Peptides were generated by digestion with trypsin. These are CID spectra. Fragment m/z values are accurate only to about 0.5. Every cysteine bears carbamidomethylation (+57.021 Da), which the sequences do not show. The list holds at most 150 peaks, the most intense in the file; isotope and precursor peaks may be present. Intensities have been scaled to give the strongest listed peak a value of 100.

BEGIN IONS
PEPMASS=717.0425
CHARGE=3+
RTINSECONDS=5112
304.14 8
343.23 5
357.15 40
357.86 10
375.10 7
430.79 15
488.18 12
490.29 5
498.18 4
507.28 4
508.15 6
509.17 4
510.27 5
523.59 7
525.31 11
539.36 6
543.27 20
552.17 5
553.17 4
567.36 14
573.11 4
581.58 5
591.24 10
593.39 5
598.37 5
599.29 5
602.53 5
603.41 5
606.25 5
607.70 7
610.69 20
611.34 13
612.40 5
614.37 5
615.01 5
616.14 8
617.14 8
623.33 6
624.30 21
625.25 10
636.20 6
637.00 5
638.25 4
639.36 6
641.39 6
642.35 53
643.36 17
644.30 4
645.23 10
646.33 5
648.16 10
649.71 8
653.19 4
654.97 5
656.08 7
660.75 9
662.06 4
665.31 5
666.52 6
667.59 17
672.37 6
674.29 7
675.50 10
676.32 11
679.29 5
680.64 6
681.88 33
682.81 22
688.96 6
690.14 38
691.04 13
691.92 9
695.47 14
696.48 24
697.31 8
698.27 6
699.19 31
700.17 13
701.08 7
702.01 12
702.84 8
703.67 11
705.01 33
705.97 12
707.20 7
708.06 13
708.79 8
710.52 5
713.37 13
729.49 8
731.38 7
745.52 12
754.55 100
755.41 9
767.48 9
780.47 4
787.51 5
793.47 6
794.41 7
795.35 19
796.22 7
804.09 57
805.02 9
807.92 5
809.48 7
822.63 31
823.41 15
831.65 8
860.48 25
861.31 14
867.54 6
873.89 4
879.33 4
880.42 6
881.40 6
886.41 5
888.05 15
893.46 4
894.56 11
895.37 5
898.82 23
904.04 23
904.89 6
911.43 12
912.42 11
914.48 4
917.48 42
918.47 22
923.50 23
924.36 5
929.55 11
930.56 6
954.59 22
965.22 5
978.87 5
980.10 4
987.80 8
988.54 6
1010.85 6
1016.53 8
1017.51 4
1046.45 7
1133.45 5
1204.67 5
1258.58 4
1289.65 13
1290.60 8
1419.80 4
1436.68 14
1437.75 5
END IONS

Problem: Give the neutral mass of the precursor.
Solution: 2148.106 Da, which is the difference m/z − 1.00728 multiplied by 3.

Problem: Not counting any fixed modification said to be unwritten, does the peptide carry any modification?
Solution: The answer is no.

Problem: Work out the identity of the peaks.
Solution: y14^2 754.55, y15^2 804.09, b7 642.35, y8 917.48, y6^2 or y3-H2O 357.15, b17-H2O^2 822.63, y7 or y16^2 860.48, y17^2 904.04, b19^2 923.50, y8 13C 918.47, y18^2 954.59, b7-H2O 624.30, b6 543.27, y11^2 610.69, b7 13C 643.36, y12^2 667.59, b18^2 888.05, y7^2 430.79, y10^2 567.36, b15 1436.68, y6 713.37, b14 1289.65, y14-H2O^2 745.52, y13-H2O^2 702.01, y4 488.18, b6-H2O 525.31, b10 929.55, b14^2 645.23, b7-H2O 13C 625.25, b16^2 767.48, b14 13C 1290.60, b11 1016.53, b8 729.49, y2 304.14, y3 375.10, b10 13C 930.56, b4 343.23, b15 13C 1437.75, y10 1133.45, b11 13C 1017.51

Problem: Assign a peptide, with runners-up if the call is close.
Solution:
- GALTSLVSSLSSEGFPQLAER (confidence 0.99)

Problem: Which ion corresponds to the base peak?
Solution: m/z 754.55 is identified as y14^2, representing the last 14 residues (SSLSSEGFPQLAER), charge 2+.

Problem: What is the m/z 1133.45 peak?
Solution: The peak at m/z 1133.45 is y10: the last 10 residues (SEGFPQLAER), charge 1+.

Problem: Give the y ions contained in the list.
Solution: y2, y3, y4, y6, y7, y8, y10, y11, y12, y14, y15, y17 and y18.

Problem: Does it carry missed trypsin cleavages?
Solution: It has none.